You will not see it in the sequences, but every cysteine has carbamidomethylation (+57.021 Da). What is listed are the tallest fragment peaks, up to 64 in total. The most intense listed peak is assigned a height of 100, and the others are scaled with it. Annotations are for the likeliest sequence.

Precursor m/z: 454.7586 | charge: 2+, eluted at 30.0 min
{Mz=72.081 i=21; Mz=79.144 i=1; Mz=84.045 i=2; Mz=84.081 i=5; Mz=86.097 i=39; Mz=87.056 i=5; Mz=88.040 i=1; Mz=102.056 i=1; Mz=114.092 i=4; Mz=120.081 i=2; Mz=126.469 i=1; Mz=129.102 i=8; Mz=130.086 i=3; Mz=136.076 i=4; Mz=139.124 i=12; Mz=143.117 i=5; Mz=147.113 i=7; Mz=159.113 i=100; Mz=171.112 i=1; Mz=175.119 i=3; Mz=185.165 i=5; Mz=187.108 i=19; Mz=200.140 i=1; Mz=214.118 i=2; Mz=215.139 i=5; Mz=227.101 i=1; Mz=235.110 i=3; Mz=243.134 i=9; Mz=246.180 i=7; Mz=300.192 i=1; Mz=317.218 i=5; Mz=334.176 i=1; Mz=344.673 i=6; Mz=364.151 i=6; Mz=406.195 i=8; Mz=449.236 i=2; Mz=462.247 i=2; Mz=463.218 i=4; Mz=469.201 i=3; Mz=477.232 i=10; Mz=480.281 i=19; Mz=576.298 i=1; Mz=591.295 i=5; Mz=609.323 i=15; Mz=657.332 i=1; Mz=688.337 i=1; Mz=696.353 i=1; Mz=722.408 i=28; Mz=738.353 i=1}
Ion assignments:
y1 +K	147.113
y2 +V	246.180
y3 +A	317.218
y4 +Y	480.281
y5 +E	609.323
y6 +I	722.408
b2 +SV	187.108
b3 +I	300.192
y1-H2O	129.102
y1-NH3	130.086
a2	159.113
int AV-CO	143.117
int AV	171.112
int IE-CO	215.139
int YA	235.110
int IE	243.134
int YAV	334.176
int EYA	364.151
int IEY	406.195
int EYAV	463.218
int IEYA	477.232
immonium V	72.081
immonium E-H2O	84.045
immonium K-NH3	84.081
immonium L/I	86.097
immonium E	102.056
immonium Y	136.076
Hits:
- SVIEYAVK [confident, 99%]
Modifications: none
Calculated mass: 907.5015 Da
Explained intensity: 85%
Bonds covered: 6 of 7
Protein's organism: Sordaria macrospora
Measured neutral mass: 907.503 Da
Termini: one end was not made by the enzyme
Order not shown by the fragments: S1-V2

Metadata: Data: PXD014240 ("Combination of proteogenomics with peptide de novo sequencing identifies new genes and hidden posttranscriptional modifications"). The sample is from Sordaria macrospora. Recorded for this sample: strain: R19027 (wild type); genotype: wild type; genome: PRJNA391581; material: mycelium; time: 7 days; medium: BMM liquid medium; method: trypsin digestion, pH 8. Digestion protease: trypsin.